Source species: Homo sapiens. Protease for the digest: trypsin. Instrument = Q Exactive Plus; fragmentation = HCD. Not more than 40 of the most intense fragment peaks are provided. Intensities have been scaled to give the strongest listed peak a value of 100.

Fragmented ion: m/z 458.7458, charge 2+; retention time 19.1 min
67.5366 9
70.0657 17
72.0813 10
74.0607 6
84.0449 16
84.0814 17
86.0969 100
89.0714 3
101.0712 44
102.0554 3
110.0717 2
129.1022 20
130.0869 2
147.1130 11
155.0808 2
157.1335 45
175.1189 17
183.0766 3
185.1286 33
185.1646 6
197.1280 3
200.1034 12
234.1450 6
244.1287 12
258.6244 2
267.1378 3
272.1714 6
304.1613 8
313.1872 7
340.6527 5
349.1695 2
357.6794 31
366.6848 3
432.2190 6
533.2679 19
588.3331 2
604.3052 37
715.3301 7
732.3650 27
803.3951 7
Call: LAQATQER
Estimated confidence: high
PTMs: none | Formula: C37H65N13O14 | Calculated mass: 915.4774 Da | Precursor mass error: -0.4 ppm | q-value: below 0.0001 | Observed mass: 915.477 Da | Residues whose order the peaks leave open: none
Peak labels:
| m/z | ion |
|---|---|
| 175.1189 | y1 |
| 304.1613 | y2 |
| 432.2190 | y3 |
| 533.2679 | y4 |
| 267.1378 | y4++ |
| 604.3052 | y5 |
| 732.3650 | y6 |
| 366.6848 | y6++ |
| 803.3951 | y7 |
| 185.1286 | b2 |
| 313.1872 | b3 |
| 258.6244 | y4-NH3++ |
| 715.3301 | y6-NH3 |
| 357.6794 | y6-H2O++ |
| 157.1335 | a2 |
| 200.1034 | int(AQ) |
| 74.0607 | Imm-T |
| 84.0449 | Imm-E-H2O |
| 86.0969 | Imm-L/I |
| 101.0712 | Imm-Q |
| 102.0554 | Imm-E |